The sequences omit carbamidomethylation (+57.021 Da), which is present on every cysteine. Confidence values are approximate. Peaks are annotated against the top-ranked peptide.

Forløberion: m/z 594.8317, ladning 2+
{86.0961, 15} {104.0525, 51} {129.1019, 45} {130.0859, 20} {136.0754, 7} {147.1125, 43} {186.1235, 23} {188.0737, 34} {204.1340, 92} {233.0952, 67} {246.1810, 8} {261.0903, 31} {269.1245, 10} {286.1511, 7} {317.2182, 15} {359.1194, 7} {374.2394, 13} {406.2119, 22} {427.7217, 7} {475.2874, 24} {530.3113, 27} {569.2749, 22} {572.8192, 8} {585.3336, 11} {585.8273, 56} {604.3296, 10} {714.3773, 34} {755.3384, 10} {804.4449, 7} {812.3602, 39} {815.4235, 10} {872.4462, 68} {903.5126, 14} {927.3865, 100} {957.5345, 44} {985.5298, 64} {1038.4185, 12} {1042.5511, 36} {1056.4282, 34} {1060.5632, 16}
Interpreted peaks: 147.11 -> y_1 +K, 204.13 -> y_2 +G, 317.22 -> y_3 +L, 374.24 -> y_4 +G, 475.29 -> y_5 +T, 604.33 -> y_6 +E, 804.44 -> y_8 +TV, 903.51 -> y_9 +V, 530.31 -> y_10^2+ +R, 286.15 -> b_2 +ER, 585.33 -> b_5 +VTV, 714.38 -> b_6 +E, 815.42 -> b_7 +T, 872.45 -> b_8 +G, 985.53 -> b_9 +L, 1042.55 -> b_10 +G, 129.10 -> y_1-H2O, 130.09 -> y_1-NH3, 186.12 -> y_2-H2O, 269.12 -> b_2-NH3, 427.72 -> b_8-H2O^2+, 957.53 -> a_9, 585.83 -> parent-H2O^2+, 86.10 -> immonium L/I
Best hit: ERVTVETGLGK, confident
PTMs: none
Precursor error: -1.8 ppm
Explained intensity: 60%
Backbone bonds with an ion: 9 of 10
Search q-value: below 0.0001
Observed mass: 1187.649 Da
Order not shown by the fragments: T4-V5
Likely interfering peptide: MEDGGEYCVK [z=2] - 246.18 -> y_2, 261.09 -> b_2, 406.21 -> y_3, 569.27 -> y_4, 755.34 -> y_6, 812.36 -> y_7, 927.39 -> y_8, 1056.43 -> y_9

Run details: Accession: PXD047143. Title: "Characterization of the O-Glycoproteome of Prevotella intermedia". In terms of species, the sample is from Prevotella intermedia ATCC 25611 = DSM 20706. Conditions of this sample: strain: ATCC 25611. The digesting enzyme was trypsin. For these measurements the instrument was Orbitrap Fusion Lumos.